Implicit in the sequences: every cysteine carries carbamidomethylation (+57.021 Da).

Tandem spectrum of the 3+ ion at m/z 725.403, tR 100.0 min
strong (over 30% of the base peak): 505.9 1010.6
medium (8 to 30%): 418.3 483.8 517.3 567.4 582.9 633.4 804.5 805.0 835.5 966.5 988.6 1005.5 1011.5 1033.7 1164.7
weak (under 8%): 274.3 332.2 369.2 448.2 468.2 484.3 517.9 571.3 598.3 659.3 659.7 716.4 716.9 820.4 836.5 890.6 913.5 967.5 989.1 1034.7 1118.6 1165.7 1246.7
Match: VVPTAVPLANAMPPITQAEVR
How sure: 90%
Mods: none; Formula: C97H164N26O28S; Explained intensity: 66%; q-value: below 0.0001; Source protein: Uncharacterized protein (AB1Y20_011558, A0AB34IJH0); Organism: Prymnesium parvum; Stretches of unproven order: P3-A5, P7-A11, P14-E19, V20-R21
Peaks accounted for: y2 at 274.3, a4 at 369.2, b5 at 468.2, y9 2+ at 505.9, b11 2+ at 517.3, b6 at 567.4, y10 2+ at 571.3, b12 2+ at 582.9, y15 2+ at 804.5, y8 at 913.5, y19 2+ at 988.6, y9 at 1010.6, y9 13C at 1011.5, b11 at 1033.7, b11 13C at 1034.7, b12 at 1164.7, b12 13C at 1165.7

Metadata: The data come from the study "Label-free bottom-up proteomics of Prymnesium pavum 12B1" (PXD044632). Material from Prymnesium parvum was analysed. Sample conditions: strain: 12B1; material: lyophilized cell pellet; extract: tryptic peptides (urea/SDS lysate). Digestion protease: trypsin. The instrument was Orbitrap Fusion, and the fragmentation method was CID. Fragment masses are of low resolution, good to about 0.5 m/z.